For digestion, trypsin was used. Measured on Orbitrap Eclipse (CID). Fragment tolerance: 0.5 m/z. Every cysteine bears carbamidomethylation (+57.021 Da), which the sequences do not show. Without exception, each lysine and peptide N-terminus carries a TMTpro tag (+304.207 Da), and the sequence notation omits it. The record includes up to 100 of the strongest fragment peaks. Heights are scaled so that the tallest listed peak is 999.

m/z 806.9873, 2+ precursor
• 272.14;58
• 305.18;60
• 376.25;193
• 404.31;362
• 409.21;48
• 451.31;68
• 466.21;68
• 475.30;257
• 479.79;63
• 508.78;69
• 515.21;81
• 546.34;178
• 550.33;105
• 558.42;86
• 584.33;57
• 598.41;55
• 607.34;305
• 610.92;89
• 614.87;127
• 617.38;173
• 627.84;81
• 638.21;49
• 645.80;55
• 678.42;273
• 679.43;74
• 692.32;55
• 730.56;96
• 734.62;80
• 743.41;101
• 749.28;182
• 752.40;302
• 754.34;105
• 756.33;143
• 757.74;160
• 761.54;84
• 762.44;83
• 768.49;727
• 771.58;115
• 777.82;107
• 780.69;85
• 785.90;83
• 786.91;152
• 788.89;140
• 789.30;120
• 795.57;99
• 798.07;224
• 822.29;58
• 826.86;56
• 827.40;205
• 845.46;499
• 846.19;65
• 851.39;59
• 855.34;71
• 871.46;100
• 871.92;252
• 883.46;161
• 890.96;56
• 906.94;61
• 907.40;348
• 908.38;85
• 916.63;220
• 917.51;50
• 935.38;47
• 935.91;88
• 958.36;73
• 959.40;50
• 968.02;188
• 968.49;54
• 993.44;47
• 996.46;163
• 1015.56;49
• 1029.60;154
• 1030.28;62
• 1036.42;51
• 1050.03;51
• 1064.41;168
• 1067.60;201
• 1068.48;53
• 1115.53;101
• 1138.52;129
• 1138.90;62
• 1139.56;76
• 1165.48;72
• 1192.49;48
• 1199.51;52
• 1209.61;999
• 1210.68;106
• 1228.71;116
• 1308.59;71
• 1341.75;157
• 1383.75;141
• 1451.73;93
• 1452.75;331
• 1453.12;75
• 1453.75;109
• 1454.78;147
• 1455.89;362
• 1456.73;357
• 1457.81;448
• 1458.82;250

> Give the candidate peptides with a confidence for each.
VAAALDLAQALPR (confident)

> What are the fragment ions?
{"272.14": "y2", "376.25": "a1", "404.31": "b1", "475.30": "b2", "546.34": "b3", "584.33": "y5", "617.38": "b4", "730.56": "b5", "768.49": "y7", "798.07": "precursor-H2O++", "827.40": "b6-H2O", "845.46": "b6", "883.46": "y8", "996.46": "y9", "1029.60": "b8", "1067.60": "y10", "1068.48": "y10 isotope", "1138.52": "y11", "1209.61": "y12", "1228.71": "b10", "1341.75": "b11"}

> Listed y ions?
y2, y5, y7, y8, y9, y10, y11 and y12.